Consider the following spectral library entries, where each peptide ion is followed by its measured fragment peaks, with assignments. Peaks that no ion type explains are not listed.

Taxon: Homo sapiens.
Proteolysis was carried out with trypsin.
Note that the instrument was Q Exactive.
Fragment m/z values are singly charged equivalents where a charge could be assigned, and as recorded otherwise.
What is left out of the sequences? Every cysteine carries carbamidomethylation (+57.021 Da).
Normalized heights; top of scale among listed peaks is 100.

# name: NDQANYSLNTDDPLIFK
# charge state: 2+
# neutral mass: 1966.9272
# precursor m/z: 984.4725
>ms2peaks
{183.149, 14} internal-PL-CO;
{200.102, 8} internal-QA;
{202.082, 3} a2;
{211.144, 22} internal-PL;
{212.066, 3} b2-H2O;
{213.051, 3} b2-NH3;
{216.098, 2} internal-NT;
{228.134, 3} internal-LN;
{230.077, 19} b2;
{244.092, 11} internal-DQ;
{278.113, 7} internal-NY;
{294.181, 50} y2;
{315.130, 3} internal-DQA;
{324.228, 21} internal-PLI;
{326.171, 6} internal-DPL;
{340.125, 8} b3-H2O;
{341.108, 12} b3-NH3;
{358.135, 51} b3;
{407.264, 15} y3;
{412.146, 5} b4-NH3;
{429.173, 21} b4;
{441.200, 4} internal-DDPL;
{446.152, 9} internal-NTDD;
{471.295, 3} internal-PLIF;
{520.348, 3} y4;
{526.189, 5} b5-NH3;
{543.212, 8} b5;
{617.402, 100} y5;
{689.255, 9} b6-NH3;
{706.280, 4} b6;
{732.430, 12} y6;
{847.459, 5} y7;
{948.500, 7} y8;
{1062.548, 15} y9;
{1175.628, 8} y10;
{1262.668, 21} y11
Certainty: very strong, 99%

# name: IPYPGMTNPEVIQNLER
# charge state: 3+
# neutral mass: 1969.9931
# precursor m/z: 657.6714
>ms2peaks
{183.149, 7} a2;
{199.107, 22} internal-PE-CO;
{200.139, 7} internal-NL-CO;
{201.123, 28} internal-EV-CO;
{211.144, 17} b2;
{215.138, 12} internal-LE-CO;
{227.102, 29} internal-PE;
{228.134, 10} internal-NL;
{229.118, 5} internal-EV;
{242.149, 6} internal-IQ;
{243.133, 5} internal-LE;
{326.171, 11} internal-PEV;
{356.191, 5} b3-H2O;
{417.245, 8} y3;
{501.212, 29} internal-PGMTN;
{531.291, 42} y4;
{642.326, 24} y5-NH3;
{659.345, 69} y5;
{742.360, 5} b7-H2O;
{760.369, 5} b7;
{772.435, 89} y6;
{871.503, 100} y7;
{874.411, 85} b8;
{1000.551, 7} y8;
{1097.585, 15} y9;
{1100.514, 18} b10
Certainty: very strong, 99%

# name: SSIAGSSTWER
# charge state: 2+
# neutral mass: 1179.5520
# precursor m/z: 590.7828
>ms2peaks
{185.128, 2} internal-IA;
{201.123, 3} internal-SI;
{216.098, 1} internal-AGS;
{242.149, 4} internal-IAG;
{270.145, 23} b3-H2O;
{287.135, 4} y2-NH3;
{288.157, 6} b3;
{304.161, 1} y2;
{316.130, 1} internal-WE;
{473.216, 6} y3-NH3;
{490.244, 3} y3;
{678.320, 12} y5;
{765.356, 13} y6;
{804.368, 5} y7-H2O;
{805.355, 3} y7-NH3;
{822.373, 89} y7;
{875.400, 9} y8-H2O;
{893.411, 100} y8;
{1006.489, 8} y9
Certainty: very strong, 99%

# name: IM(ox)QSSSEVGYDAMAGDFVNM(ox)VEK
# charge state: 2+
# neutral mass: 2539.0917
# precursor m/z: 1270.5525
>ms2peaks
{197.128, 15} b2-CH4SO;
{258.145, 33} y2-H2O;
{261.127, 94} b2;
{276.155, 16} y2;
{325.188, 27} b3-CH4SO;
{336.117, 13} internal-GYD;
{363.132, 22} internal-M(ox)QS;
{375.225, 28} y3;
{389.187, 47} b3;
{458.262, 30} y4-CH4SO;
{476.218, 28} b4;
{508.221, 9} internal-FVNM(ox);
{522.259, 35} y4;
{572.305, 65} y5-CH4SO;
{618.285, 9} y5-H2O;
{636.303, 60} y5;
{671.376, 30} y6-CH4SO;
{715.330, 10} b7-CH4SO;
{735.370, 26} y6;
{779.333, 21} b7;
{818.445, 68} y7-CH4SO;
{882.443, 39} y7;
{990.489, 74} y9-CH4SO;
{1054.501, 46} y9;
{1061.530, 76} y10-CH4SO;
{1125.527, 31} y10;
{1263.614, 47} y12-CH4SO;
{1327.615, 20} y12;
{1378.640, 8} y13-CH4SO;
{1598.714, 100} y15-CH4SO;
{1662.726, 23} y15;
{1697.792, 10} y16-CH4SO
Certainty: very strong, 99%

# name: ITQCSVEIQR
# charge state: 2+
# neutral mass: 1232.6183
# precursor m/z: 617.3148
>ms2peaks
{187.108, 5} internal-SV;
{187.144, 10} a2;
{197.128, 40} b2-H2O;
{201.123, 23} internal-VE-CO;
{215.139, 50} b2;
{225.123, 19} internal-EI-H2O;
{229.118, 23} internal-VE;
{230.113, 13} internal-TQ;
{242.149, 5} internal-IQ;
{243.133, 6} internal-EI;
{303.177, 17} y2;
{325.187, 4} b3-H2O;
{416.262, 34} y3;
{545.303, 25} y4;
{644.373, 25} y5;
{731.404, 58} y6;
{891.441, 100} y7;
{1001.478, 23} y8-H2O;
{1019.502, 22} y8
Certainty: very strong, 99%